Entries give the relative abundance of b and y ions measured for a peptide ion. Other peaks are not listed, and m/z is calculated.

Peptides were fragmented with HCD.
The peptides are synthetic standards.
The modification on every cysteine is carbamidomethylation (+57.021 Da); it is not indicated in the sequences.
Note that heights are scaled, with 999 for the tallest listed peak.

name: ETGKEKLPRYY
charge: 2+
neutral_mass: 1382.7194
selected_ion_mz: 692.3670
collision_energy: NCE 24
mz: [416.214, 520.298, 545.257, 548.811, 577.322, 598.298, 601.830, 627.846, 673.352, 711.382, 786.436, 839.477, 968.520]
rel: [133, 133, 200, 133, 599, 999, 266, 733, 133, 533, 200, 400, 400]
ion: ["b(4)", "b(9)^2", "b(5)", "y(8)^2", "y(9)^2", "y(4)", "b(10)^2", "y(10)^2", "b(6)", "y(5)", "b(7)", "y(6)", "y(7)"]

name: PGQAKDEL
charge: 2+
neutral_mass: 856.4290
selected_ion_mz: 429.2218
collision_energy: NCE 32
mz: [132.102, 155.081, 283.140, 299.153, 354.177, 363.674, 376.171, 504.266, 575.304, 597.299, 703.362, 726.342, 760.384]
rel: [480, 529, 769, 220, 519, 200, 60, 509, 559, 100, 120, 230, 999]
ion: ["y(1)", "b(2)", "b(3)", "b(6)^2", "b(4)", "b(7)^2", "y(3)", "y(4)", "y(5)", "b(6)", "y(6)", "b(7)", "y(7)"]

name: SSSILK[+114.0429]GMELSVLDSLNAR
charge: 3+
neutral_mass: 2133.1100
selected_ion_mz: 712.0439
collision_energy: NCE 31
mz: [175.071, 175.119, 246.156, 262.103, 360.199, 375.187, 394.717, 473.283, 488.271, 524.261, 560.315, 580.803, 624.319, 675.342, 730.409, 787.431, 788.426, 823.930, 880.472, 887.495, 918.471, 974.527, 1047.514, 1087.611, 1160.598, 1216.653, 1247.630, 1346.698, 1347.694, 1404.715]
rel: [80, 50, 40, 60, 120, 100, 20, 120, 70, 20, 450, 20, 30, 999, 130, 40, 989, 60, 50, 250, 50, 360, 100, 80, 30, 30, 40, 30, 20, 60]
ion: ["b(2)", "y(1)", "y(2)", "b(3)", "y(3)", "b(4)", "y(7)^2", "y(4)", "b(5)", "b(9)^2", "y(5)", "b(10)^2", "b(11)^2", "y(6)", "b(6)", "b(7)", "y(7)", "y(14)^2", "y(15)^2", "y(8)", "b(8)", "y(9)", "b(9)", "y(10)", "b(10)", "y(11)", "b(11)", "b(12)", "y(12)", "y(13)"]

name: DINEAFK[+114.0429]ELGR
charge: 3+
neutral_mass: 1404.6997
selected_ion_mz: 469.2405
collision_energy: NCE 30
mz: [175.119, 229.118, 232.140, 343.161, 345.224, 358.706, 432.240, 467.759, 472.204, 474.267, 532.280, 543.241, 589.302, 690.309, 716.405, 863.473, 934.510, 1063.553]
rel: [150, 300, 549, 80, 539, 290, 330, 220, 80, 999, 260, 70, 230, 20, 539, 609, 729, 50]
ion: ["y(1)", "b(2)", "y(2)", "b(3)", "y(3)", "y(5)^2", "y(6)^2", "y(7)^2", "b(4)", "y(4)", "y(8)^2", "b(5)", "y(9)^2", "b(6)", "y(5)", "y(6)", "y(7)", "y(8)"]

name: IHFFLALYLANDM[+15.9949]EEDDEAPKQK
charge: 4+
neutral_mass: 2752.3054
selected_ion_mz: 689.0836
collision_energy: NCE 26
mz: [147.113, 251.150, 275.171, 365.208, 421.750, 500.319, 503.281, 522.219, 545.287, 559.823, 571.356, 583.593, 594.773, 637.947, 658.371, 668.290, 725.804, 729.408, 782.825, 815.426, 818.344, 842.492, 874.886, 912.437, 930.453, 956.417, 1005.556, 1012.959, 1059.495, 1118.640, 1188.538]
rel: [70, 80, 50, 40, 80, 230, 210, 50, 50, 70, 70, 110, 60, 80, 120, 160, 180, 649, 629, 30, 999, 779, 549, 50, 30, 210, 529, 40, 30, 40, 30]
ion: ["y(1)", "b(2)", "y(2)", "b(6)^2", "b(7)^2", "y(4)", "b(8)^2", "y(13)^3", "b(4)", "b(9)^2", "y(5)", "y(15)^3", "y(10)^2", "y(16)^3", "b(5)", "y(11)^2", "y(12)^2", "b(6)", "y(13)^2", "y(7)", "y(14)^2", "b(7)", "y(15)^2", "b(15)^2", "y(8)", "y(16)^2", "b(8)", "y(17)^2", "y(9)", "b(9)", "y(10)"]

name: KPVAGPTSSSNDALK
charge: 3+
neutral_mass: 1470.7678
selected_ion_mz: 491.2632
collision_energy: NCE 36
mz: [147.113, 226.155, 260.197, 325.223, 326.195, 331.234, 396.261, 446.261, 453.282, 550.335, 560.304, 647.336, 651.382, 734.368, 738.414, 821.400, 922.448]
rel: [160, 50, 120, 90, 20, 150, 90, 90, 999, 20, 150, 330, 110, 300, 50, 250, 70]
ion: ["y(1)", "b(2)", "y(2)", "b(3)", "b(7)^2", "y(3)", "b(4)", "y(4)", "b(5)", "b(6)", "y(5)", "y(6)", "b(7)", "y(7)", "b(8)", "y(8)", "y(9)"]

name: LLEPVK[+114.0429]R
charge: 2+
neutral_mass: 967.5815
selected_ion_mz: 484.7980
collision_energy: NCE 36
mz: [175.119, 227.175, 307.193, 356.218, 417.257, 516.325, 552.339, 613.378, 742.421, 855.505]
rel: [210, 230, 110, 30, 90, 80, 20, 999, 350, 80]
ion: ["y(1)", "b(2)", "y(4)^2", "b(3)", "y(2)", "y(3)", "b(5)", "y(4)", "y(5)", "y(6)"]

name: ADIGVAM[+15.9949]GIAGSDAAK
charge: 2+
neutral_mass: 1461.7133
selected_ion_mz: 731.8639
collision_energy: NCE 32
mz: [147.113, 187.071, 218.150, 289.187, 300.155, 357.177, 404.214, 456.245, 491.246, 504.245, 527.282, 548.267, 619.305, 638.832, 731.339, 789.410, 844.423, 936.445, 1007.483, 1106.551, 1163.573]
rel: [340, 180, 170, 200, 200, 859, 140, 260, 140, 90, 160, 500, 929, 150, 80, 999, 90, 519, 999, 100, 310]
ion: ["y(1)", "b(2)", "y(2)", "y(3)", "b(3)", "b(4)", "y(4)", "b(5)", "y(5)", "y(11)^2", "b(6)", "y(6)", "y(7)", "y(14)^2", "b(8)", "y(9)", "b(9)", "y(10)", "y(11)", "y(12)", "y(13)"]

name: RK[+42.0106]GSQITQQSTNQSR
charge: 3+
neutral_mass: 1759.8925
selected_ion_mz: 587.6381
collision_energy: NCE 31
mz: [175.119, 262.151, 300.167, 327.214, 356.709, 384.235, 390.210, 407.233, 471.267, 474.728, 504.252, 525.252, 535.291, 578.807, 599.326, 605.300, 692.332, 712.410, 813.458, 820.391, 941.516, 948.449, 1049.497, 1069.575, 1162.581]
rel: [60, 100, 90, 20, 90, 60, 90, 370, 170, 10, 190, 40, 90, 70, 999, 320, 849, 689, 320, 779, 170, 390, 220, 30, 10]
ion: ["y(1)", "y(2)", "b(5)^2", "b(2)", "b(6)^2", "b(3)", "y(3)", "b(7)^2", "b(4)", "y(8)^2", "y(4)", "y(9)^2", "b(9)^2", "b(10)^2", "b(5)", "y(5)", "y(6)", "b(6)", "b(7)", "y(7)", "b(8)", "y(8)", "y(9)", "b(9)", "y(10)"]